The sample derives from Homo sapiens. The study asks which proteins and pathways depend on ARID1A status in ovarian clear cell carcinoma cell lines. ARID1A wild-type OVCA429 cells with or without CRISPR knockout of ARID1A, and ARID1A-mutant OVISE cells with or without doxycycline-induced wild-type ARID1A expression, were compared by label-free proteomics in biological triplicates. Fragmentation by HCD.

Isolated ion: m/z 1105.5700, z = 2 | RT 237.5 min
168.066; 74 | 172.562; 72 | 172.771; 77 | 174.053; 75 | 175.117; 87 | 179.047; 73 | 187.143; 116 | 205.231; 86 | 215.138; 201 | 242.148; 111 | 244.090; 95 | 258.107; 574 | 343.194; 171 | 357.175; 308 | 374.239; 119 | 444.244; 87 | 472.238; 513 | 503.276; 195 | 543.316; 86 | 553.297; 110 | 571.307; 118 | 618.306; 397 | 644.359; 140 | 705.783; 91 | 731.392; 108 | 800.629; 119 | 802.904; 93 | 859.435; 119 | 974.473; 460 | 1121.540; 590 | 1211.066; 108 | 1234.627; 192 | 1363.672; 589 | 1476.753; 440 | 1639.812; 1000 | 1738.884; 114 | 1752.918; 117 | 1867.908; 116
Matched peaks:
374.239 → y(3)
503.276 → y(4)
618.306 → y(5)
731.392 → y(6)
974.473 → y(8)
1121.540 → y(9)
1234.627 → y(10)
1363.672 → y(11)
1476.753 → y(12)
1639.812 → y(13)
1738.884 → y(14)
1867.908 → y(15)
215.138 → b(2)
343.194 → b(3)
472.238 → b(4)
571.307 → b(5)
553.297 → b(5)-H2O
187.143 → a(2)
444.244 → a(4)
242.148 → LQ internal
244.090 → DQ internal
258.107 → QE internal
357.175 → QEV internal
Interpretation: TLQEVYIELFDQIDENLK
Probability: 0.99
Alternative assignments: none close
Modified residues: none
Elemental formula: C100H156N22O34
Mass error: +4.5 ppm
Matched intensity: 83%
Bonds covered: 13 of 17
Neutral mass: 2209.125 Da
Stretches of unproven order: T1-L2, D11-Q12, N16-K18